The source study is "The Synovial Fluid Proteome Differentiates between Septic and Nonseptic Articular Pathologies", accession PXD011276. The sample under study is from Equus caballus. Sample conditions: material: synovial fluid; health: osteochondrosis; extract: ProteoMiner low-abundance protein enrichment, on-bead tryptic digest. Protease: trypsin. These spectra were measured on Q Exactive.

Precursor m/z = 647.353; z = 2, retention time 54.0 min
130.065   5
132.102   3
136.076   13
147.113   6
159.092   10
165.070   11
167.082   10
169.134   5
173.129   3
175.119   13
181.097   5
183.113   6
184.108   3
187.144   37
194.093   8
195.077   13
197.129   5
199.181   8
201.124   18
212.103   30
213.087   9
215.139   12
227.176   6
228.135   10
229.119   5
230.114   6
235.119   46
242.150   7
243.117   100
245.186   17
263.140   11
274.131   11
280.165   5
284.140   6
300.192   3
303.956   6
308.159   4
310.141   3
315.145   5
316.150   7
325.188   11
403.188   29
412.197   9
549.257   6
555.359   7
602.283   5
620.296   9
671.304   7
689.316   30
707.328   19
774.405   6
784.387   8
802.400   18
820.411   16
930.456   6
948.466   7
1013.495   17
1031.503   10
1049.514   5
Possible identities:
* HPWQASLQTLL (firm, 99%)
Mods: none | Intensity explained: 35% | Cleavages seen: 8 of 10 | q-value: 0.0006 | Measured neutral mass: 1292.691 Da | Specificity: one end was not made by the enzyme | Residues the ladder does not order: H1-P2, W3-Q4
Fragment assignments:
ion	m/z
y1	132.102
y2	245.186
b2	235.119
b4	549.257
b5	620.296
b6	707.328
b7	820.411
b8	948.466
b9	1049.514
y2-H2O	227.176
b3-H2O	403.188
b5-H2O	602.283
b6-H2O	689.316
b7-H2O	802.400
b8-H2O	930.456
b9-H2O	1031.503
internal PWQ	412.197
immonium W	159.092